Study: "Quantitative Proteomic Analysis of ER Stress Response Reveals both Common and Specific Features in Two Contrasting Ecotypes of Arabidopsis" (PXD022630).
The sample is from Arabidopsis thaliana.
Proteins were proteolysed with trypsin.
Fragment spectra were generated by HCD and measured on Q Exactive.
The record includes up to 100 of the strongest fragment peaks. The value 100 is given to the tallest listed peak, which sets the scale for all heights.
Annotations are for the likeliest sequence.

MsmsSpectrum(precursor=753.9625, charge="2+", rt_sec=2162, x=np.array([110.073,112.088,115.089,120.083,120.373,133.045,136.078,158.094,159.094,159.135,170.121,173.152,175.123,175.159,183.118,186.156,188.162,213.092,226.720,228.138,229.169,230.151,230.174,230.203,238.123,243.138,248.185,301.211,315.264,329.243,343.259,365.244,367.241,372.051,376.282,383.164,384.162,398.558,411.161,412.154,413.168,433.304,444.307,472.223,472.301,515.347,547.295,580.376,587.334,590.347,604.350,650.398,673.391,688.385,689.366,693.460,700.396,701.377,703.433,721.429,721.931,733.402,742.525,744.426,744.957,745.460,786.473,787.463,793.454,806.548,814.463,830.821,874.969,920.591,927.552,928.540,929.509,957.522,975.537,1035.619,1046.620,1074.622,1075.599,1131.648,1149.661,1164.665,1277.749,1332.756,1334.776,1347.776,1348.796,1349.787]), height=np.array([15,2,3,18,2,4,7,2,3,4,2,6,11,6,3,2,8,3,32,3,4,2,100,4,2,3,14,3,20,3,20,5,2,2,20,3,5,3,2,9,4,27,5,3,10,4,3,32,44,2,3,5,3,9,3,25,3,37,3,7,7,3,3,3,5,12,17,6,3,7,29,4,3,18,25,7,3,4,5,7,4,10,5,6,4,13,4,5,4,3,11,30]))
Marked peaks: y(1) 376.282, y(2) 433.304, y(3) 580.376, y(4) 693.460, y(5) 806.548, y(6) 920.591, y(7) 1035.619, y(8) 1164.665, b(1) 343.259, b(2) 472.301, b(3) 587.334, b(4) 701.377, b(5) 814.463, b(6) 927.552, b(7) 1074.622, b(8) 1131.648, a(1) 315.264, a(2) 444.307, a(4) 673.391, a(5) 786.473, a(7) 1046.620, parent-H2O++ 744.957, NI internal 228.138, immonium F 120.083, intact tag 230.174, a(5) iso1 787.463, b(6) iso1 928.540
Ranking: {"[TMT6plex]-IEDNILFGK[TMT6plex]": "strong, 90%"}
Explained intensity: 60%; Bond coverage: 8 of 8; Precursor neutral mass: 1505.910 Da; Residues the ladder does not order: none